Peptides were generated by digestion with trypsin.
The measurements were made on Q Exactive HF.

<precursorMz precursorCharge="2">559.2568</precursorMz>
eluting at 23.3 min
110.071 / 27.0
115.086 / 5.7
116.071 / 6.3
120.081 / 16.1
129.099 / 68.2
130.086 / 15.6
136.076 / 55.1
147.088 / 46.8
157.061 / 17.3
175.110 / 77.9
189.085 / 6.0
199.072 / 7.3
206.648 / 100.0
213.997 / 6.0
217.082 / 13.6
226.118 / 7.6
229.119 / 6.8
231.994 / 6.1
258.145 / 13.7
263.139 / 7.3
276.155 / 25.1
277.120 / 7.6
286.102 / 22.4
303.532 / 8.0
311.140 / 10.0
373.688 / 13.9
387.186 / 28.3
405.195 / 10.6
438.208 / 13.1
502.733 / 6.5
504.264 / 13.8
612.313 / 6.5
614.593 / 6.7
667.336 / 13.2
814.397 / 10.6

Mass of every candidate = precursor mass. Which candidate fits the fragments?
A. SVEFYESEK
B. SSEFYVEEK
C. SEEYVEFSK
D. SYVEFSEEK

Answer: B, SSEFYVEEK. The counts of b and y ions that match are 1 for A, 5 for B, 1 for C and 2 for D.

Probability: 99%
Assignments: 276.16 y2, 405.20 y3, 504.26 y4, 667.34 y5, 814.40 y6, 130.09 y1-NH3, 258.15 y2-H2O, 387.19 y3-H2O, 157.06 b2-H2O, 286.10 b3-H2O, 120.08 imm F, 136.08 imm Y